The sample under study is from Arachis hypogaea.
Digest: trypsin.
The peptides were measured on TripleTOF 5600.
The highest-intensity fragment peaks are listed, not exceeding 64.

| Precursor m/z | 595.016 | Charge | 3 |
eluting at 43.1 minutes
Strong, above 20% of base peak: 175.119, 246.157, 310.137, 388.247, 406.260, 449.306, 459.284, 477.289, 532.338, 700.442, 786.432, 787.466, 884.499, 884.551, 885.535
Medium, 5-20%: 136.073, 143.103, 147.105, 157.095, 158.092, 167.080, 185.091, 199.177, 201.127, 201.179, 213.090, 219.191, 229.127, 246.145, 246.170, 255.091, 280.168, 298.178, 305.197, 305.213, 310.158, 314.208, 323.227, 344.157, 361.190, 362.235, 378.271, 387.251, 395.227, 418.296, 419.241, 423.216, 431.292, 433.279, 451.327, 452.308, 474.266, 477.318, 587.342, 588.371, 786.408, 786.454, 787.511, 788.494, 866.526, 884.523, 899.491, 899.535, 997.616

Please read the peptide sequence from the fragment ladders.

The neutral mass of the precursor (m/z 595.016, 3+) is 1782.026 Da.

y series | from C-terminus | start H2O + H+ (19.018):
y1 175.119: +156.101 = R
y2 246.157: +71.038 = A
y4 474.266: +228.109 = a gap that may be D + L/I, or E + V, or M + P (this step gives no order)
y5 587.342: +113.076 = L/I
y6 700.442: +113.100 = L/I
y7 787.466: +87.024 = S
y8 884.523: +97.057 = P
y9 997.616: +113.093 = L/I
From: last y ion; to: whole peptide (MH+); difference: 785.42 = an unresolved gap

b series read N-terminus first; origin at a proton (1.007):
b1 406.260: +405.253 = T with the terminal +304.21
b2 477.289: +71.029 = A
b(n) 786.432: +309.143 = an unresolved gap

That gives (itraq8)-TA[gap 309.143]LPSLL[gap 228.109]AR; these steps do not settle the rest. I and L are not distinguished.

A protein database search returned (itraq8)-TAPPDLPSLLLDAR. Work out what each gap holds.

PPD weighs 309.132, for the gap of 309.143.
LD weighs 228.111, for the gap of 228.109.
Its calculated mass is 1782.019 Da, and the precursor gives 1782.026.

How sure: confident
What each peak is: 158.092 (y1-NH3); 167.080 (int. PS-H2O); 175.119 (y1); 185.091 (int. PS); 229.127 (y2-NH3); 246.157 (y2); 280.168 (int. LPS-H2O); 298.178 (int. LPS); 305.213 (intact tag); 310.137 (int. PPD); 314.208 (int. SLL); 344.157 (y3-NH3); 378.271 (a1); 406.260 (b1); 449.306 (a2); 459.284 (b2-H2O); 474.266 (y4); 477.289 (b2); 587.342 (y5); 700.442 (y6); 786.432 (b5); 787.466 (y7); 866.526 (y8-H2O); 884.523 (y8); 997.616 (y9)